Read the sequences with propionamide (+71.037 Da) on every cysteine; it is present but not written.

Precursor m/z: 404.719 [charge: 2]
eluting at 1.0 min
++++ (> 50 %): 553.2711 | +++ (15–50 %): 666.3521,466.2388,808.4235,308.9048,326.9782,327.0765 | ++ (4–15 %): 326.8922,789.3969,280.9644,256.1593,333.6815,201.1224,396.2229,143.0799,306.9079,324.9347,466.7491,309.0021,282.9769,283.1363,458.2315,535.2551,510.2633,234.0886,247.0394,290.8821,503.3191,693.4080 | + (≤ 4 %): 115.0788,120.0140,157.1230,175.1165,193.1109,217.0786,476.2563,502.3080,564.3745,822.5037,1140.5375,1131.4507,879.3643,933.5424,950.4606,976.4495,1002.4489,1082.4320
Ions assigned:
mz,ion
143.0799,b2
175.1165,y1
201.1224,int(IS)
256.1593,b3
333.6815,y6(2+)
396.2229,b5-18
466.2388,y4
535.2551,y5-18
553.2711,y5
666.3521,y6
808.4235,precursor
Best hit: AAISAGYR (prob. 0.95)
Modified residues: none
Formula: C35H57N11O11
Theoretical neutral mass: 807.4239 Da
Explained intensity: 56%
Bond coverage: 4 of 7
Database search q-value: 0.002
Source protein: aldose reductase (LOC127359131, A0A8P4G4T6)
Protein positions: 34-41
Species: Dicentrarchus labrax
Order taken from the database: A5-Y7

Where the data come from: The material is from Dicentrarchus labrax. Sample conditions: run type: pooled QC. Digestion of the proteins employed trypsin. The mass spectrometer was TripleTOF 5600.